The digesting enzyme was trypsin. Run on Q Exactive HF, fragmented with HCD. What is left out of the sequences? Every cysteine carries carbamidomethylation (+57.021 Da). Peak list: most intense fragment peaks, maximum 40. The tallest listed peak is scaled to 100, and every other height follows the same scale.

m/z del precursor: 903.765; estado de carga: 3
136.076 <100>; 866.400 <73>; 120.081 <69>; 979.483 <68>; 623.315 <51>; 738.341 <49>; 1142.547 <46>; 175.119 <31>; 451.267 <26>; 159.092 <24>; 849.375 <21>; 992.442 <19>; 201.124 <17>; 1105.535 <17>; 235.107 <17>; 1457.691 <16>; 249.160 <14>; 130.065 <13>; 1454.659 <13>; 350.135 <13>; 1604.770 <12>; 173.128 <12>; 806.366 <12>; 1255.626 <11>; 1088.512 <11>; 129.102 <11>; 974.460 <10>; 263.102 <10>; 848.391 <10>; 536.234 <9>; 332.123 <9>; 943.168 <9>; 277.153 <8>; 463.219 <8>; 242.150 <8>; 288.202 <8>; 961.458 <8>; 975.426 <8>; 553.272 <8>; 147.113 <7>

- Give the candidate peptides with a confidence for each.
  VTYGDVGNWLFSDLYLQDGDYIR, 99%

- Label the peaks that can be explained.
  120.08 → imm F
136.08 → imm Y
159.09 → imm W
173.13 → a2
175.12 → y1
201.12 → b2
235.11 → int(FS)
242.15 → int(LQ)
249.16 → int(LY-CO)
277.15 → int(LY)
288.20 → y2
332.12 → int(FSD-H2O)
350.14 → int(FSD)
451.27 → y3
463.22 → int(LFSD)
536.23 → b5
623.32 → y5
738.34 → y6
806.37 → b8
848.39 → y7-H2O
849.38 → y7-NH3
866.40 → y7
975.43 → b9-NH3
979.48 → y8
992.44 → b9
1088.51 → b10-NH3
1105.54 → b10
1142.55 → y9
1255.63 → y10
1454.66 → b13
1457.69 → y12
1604.77 → y13

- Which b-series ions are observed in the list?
  b2, b5, b8, b9, b10 and b13.

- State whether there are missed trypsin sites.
  No missed cleavages.